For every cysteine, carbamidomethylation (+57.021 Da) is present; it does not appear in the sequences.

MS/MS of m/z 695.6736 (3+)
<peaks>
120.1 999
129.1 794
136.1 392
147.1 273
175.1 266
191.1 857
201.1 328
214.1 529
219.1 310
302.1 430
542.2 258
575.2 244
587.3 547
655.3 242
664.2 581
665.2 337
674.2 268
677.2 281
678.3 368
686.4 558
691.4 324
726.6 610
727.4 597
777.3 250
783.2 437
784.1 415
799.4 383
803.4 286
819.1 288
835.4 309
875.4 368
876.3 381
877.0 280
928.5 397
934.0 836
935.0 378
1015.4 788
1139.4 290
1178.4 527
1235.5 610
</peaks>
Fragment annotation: 147.1 [y1], 655.3 [y5], 1139.4 [y9], 691.4 [y11²⁺], 726.6 [y12²⁺], 819.1 [y14²⁺], 876.3 [y15²⁺], 934.0 [y16²⁺], 219.1 [b2], 129.1 [y1-H2O], 201.1 [b2-H2O], 191.1 [a2], 783.2 [y6 or y13²⁺], 120.1 [F immonium], 136.1 [Y immonium]
Sequences that fit:
- AFDDAIAELDQLKEESYK: 99%
Monoisotopic mass: 2083.9950 Da
Share of listed intensity explained: 42%
Bonds covered: 8 of 17
Protein's organism: Exaiptasia diaphana

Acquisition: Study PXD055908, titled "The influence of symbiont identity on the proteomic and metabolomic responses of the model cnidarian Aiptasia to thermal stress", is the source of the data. Origin (species): Exaiptasia diaphana. Recorded for this sample: material: host tissue fraction (symbionts removed). The protein sample was treated with trypsin for digestion. Fragmentation was carried out by HCD, with Orbitrap Fusion Lumos as the instrument. Expect fragment mass errors of up to 0.5 m/z.